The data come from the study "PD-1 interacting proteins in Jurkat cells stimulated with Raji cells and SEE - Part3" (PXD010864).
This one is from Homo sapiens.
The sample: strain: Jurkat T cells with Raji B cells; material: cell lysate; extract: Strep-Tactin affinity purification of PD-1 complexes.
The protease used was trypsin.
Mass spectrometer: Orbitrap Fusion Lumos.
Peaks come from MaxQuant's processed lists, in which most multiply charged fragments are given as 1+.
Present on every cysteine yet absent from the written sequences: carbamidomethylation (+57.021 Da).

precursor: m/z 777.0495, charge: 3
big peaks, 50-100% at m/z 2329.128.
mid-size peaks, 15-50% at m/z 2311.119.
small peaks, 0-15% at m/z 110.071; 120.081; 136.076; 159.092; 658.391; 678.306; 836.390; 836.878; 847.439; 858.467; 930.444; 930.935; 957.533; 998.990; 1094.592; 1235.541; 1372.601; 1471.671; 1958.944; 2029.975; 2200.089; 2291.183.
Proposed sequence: EGLAVAEEALVDHVAELTATPR + a calcium ion in place of two protons (+37.947 Da) (site open) [40%]
Observed mass: 2328.127 Da
Fragment annotation:
- 110.071: Imm-H
- 658.391: y6
- 858.467: y8
- 930.444: y17^2+
- 957.533: y9
- 1094.592: y10
- 1235.541: b12
- 1372.601: b13
- 1471.671: b14
- 1958.944: y18
- 2029.975: y19
- 2200.089: y21
- 2329.128: prec